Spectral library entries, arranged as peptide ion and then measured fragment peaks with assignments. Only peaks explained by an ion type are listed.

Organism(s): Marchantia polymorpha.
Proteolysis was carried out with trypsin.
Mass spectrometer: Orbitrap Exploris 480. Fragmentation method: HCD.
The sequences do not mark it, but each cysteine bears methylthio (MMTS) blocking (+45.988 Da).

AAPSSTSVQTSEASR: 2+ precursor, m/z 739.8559
143.081 = 94 b2+; 157.097 = 266 internal PS-CO; 167.081 = 113 internal PS-H2O; 175.119 = 110 y1+; 185.092 = 411 internal PS; 240.134 = 74 b3+; 254.113 = 298 internal PSS-H2O; 256.129 = 37 internal APS; 262.151 = 55 y2+; 272.122 = 143 internal PSS
327.166 = 59 b4+; 333.188 = 164 y3+; 373.172 = 110 internal PSST; 396.187 = 40 b5-H2O+; 460.201 = 92 internal PSSTS; 462.229 = 60 y4+; 497.235 = 58 b6-H2O+; 549.261 = 238 y5+; 567.772 = 64 y11-H2O++; 584.269 = 36 b7-H2O+
650.310 = 547 y6+; 659.814 = 158 y13-H2O++; 668.820 = 859 y13++; 760.355 = 71 y7-H2O+; 761.343 = 117 y7-NH3+; 778.367 = 1000 y7+; 877.435 = 589 y8+; 946.460 = 62 y9-H2O+; 964.467 = 956 y9+; 1047.510 = 44 y10-H2O+
1065.515 = 579 y10+; 1134.536 = 74 y11-H2O+; 1152.547 = 676 y11+; 1221.573 = 84 y12-H2O+; 1239.579 = 758 y12+; 1336.633 = 249 y13+
How sure: confident

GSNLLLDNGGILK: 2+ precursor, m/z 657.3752
127.050 = 52 b2-H2O+; 129.102 = 280 y1-H2O+; 130.086 = 137 y1-NH3+; 145.061 = 59 b2+; 147.113 = 216 y1+; 171.113 = 55 internal GI; 199.180 = 116 internal LL-CO; 200.139 = 175 internal NL-CO; 202.082 = 74 internal SN; 227.175 = 59 internal LL
228.134 = 134 internal NL; 231.109 = 79 a3+; 241.093 = 129 b3-H2O+; 259.103 = 550 b3+; 260.196 = 185 y2+; 341.217 = 90 internal NLL; 342.176 = 67 internal NGGI; 344.120 = 108 internal DNGG; 344.192 = 283 a4+; 354.177 = 55 b4-H2O+
372.188 = 329 b4+; 373.281 = 51 y3+; 430.302 = 70 y4+; 457.278 = 73 a5+; 468.244 = 79 b5-NH3+; 485.270 = 79 b5+; 487.323 = 96 y5+; 601.365 = 325 y6+; 699.364 = 59 y7-NH3+; 716.392 = 459 y7+
829.476 = 1000 y8+; 942.560 = 805 y9+; 1055.643 = 122 y10+
How sure: confident

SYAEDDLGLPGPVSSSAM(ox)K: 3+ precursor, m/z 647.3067
129.102 = 296 y1-H2O+; 130.086 = 130 y1-NH3+; 136.075 = 317 imm(Y); 147.113 = 291 y1+; 223.106 = 883 a2+; 251.102 = 335 b2+; 254.149 = 100 internal GPV; 294.148 = 139 y2+; 316.114 = 90 internal AED; 322.139 = 151 b3+
351.202 = 133 internal PGPV; 371.190 = 148 internal PVSS; 379.704 = 134 y8-CH4SO++; 411.702 = 515 y8++; 431.141 = 229 internal AEDD; 456.742 = 450 y10-CH4SO++; 488.741 = 1000 y10++; 539.250 = 184 y5+; 562.284 = 271 y6-CH4SO+; 626.281 = 750 y6+
661.355 = 165 y7-CH4SO+; 663.223 = 165 b6-H2O+; 725.344 = 139 y7+; 758.405 = 316 y8-CH4SO+; 815.419 = 371 y9-CH4SO+; 822.401 = 443 y8+; 833.331 = 202 b8-H2O+; 851.339 = 139 b8+; 879.421 = 688 y9+; 912.478 = 623 y10-CH4SO+
976.474 = 988 y10+
How sure: fairly confident

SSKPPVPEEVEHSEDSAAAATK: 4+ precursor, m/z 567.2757
129.102 = 998 y1-H2O+; 130.086 = 382 y1-NH3+; 147.076 = 203 a2+; 147.113 = 601 y1+; 175.071 = 171 b2+; 195.113 = 170 internal PP; 199.107 = 560 internal PE-CO; 227.102 = 571 internal PE; 248.160 = 699 y2+; 249.139 = 702 b5++
259.091 = 170 internal EE; 294.181 = 621 internal PPV; 319.197 = 359 y3+; 323.208 = 357 internal KPP; 356.145 = 590 internal PEE; 382.207 = 207 b4-H2O+; 390.233 = 268 y4+; 400.218 = 925 b4+; 422.275 = 290 internal KPPV; 455.213 = 245 internal VPEE
461.274 = 220 y5+; 479.261 = 196 b5-H2O+; 497.273 = 466 b5+; 544.253 = 327 y11++; 557.587 = 877 y16+++; 578.328 = 360 b6-H2O+; 584.256 = 197 internal PEEVE; 596.339 = 802 b6+; 619.338 = 309 y7+; 713.826 = 303 y14-H2O++
721.316 = 227 internal PEEVEH; 722.829 = 476 y14++; 734.368 = 236 y8+; 778.345 = 338 y15-H2O++; 787.351 = 489 y15++; 826.871 = 168 y16-H2O++; 835.878 = 1000 y16++; 863.409 = 269 y9+; 950.441 = 645 y10+; 1087.499 = 404 y11+
1216.542 = 271 y12+
How sure: confident